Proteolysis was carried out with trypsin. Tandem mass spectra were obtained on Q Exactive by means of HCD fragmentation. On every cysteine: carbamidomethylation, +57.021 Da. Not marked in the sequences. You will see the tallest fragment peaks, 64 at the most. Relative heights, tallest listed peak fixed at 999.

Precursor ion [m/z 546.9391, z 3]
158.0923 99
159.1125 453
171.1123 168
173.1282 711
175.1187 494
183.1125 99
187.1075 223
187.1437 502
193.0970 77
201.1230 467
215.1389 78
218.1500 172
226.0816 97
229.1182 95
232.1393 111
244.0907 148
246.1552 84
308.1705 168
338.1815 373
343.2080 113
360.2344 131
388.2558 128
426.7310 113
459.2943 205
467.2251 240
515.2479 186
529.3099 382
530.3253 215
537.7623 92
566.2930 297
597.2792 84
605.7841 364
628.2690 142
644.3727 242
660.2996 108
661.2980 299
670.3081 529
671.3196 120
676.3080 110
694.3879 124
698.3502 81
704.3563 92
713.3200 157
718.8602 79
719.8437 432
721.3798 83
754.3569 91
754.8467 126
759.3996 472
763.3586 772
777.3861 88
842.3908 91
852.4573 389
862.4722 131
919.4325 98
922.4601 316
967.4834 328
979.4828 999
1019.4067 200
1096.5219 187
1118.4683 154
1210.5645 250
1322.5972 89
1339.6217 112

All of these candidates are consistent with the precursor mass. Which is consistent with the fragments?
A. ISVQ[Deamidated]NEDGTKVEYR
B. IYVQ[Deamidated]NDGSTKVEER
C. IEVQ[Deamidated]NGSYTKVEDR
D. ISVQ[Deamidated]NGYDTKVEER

A, that is, ISVQ[Deamidated]NEDGTKVEYR.

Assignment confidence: high
Interpreted peaks: 158.0923 is y1-NH3+; 159.1125 is internal SV-CO; 173.1282 is a2+; 175.1187 is y1+; 183.1125 is b2-H2O+; 187.1075 is internal SV; 201.1230 is b2+; 229.1182 is internal VQ[Deamidated]; 244.0907 is internal Q[Deamidated]N; 338.1815 is y2+; 426.7310 is y7++; 467.2251 is y3+; 566.2930 is y4+; 597.2792 is y10-NH3++; 605.7841 is y10++; 661.2980 is y11-H2O++; 670.3081 is y11++; 694.3879 is y5+; 719.8437 is y12++; 754.3569 is y13-H2O++; 754.8467 is y13-NH3++; 763.3586 is y13++; 852.4573 is y7+; 967.4834 is y8+; 1096.5219 is y9+; 1210.5645 is y10+; 1339.6217 is y11+